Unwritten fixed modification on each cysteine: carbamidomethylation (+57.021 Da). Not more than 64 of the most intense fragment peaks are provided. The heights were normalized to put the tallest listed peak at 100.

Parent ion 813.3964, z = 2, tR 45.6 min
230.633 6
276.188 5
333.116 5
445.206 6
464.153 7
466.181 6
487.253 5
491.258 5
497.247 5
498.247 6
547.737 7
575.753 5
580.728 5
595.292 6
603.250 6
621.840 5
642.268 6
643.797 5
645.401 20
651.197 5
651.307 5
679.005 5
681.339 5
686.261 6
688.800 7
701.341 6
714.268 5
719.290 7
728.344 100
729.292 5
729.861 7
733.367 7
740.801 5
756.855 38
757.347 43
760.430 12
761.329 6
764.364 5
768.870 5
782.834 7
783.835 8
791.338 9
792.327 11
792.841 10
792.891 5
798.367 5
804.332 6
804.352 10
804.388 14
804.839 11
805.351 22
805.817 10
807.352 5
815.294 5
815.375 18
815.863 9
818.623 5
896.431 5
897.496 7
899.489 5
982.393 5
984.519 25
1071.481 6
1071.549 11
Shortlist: {"LGPGDDSSHDLMLLR": "secure"}
Modified residues: none; Precursor error: -5.9 ppm; Share of listed intensity explained: 39%; Backbone bonds with an ion: 9 of 14; Precursor neutral mass: 1624.778 Da; Cleavage: one end was not made by the enzyme
Fragment assignments:
547.737 → b11(2+)
642.268 → b7
645.401 → y5
651.307 → y11(2+)
728.344 → y13(2+)
729.292 → b8
756.855 → y14(2+)
760.430 → y6
804.388 → prec-18(2+)
897.496 → y7
984.519 → y8
1071.549 → y9

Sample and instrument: Recorded for this sample: organism: Macaca fascicularis; material: sperm. Proteins were cut into peptides with trypsin. The data come from timsTOF Pro.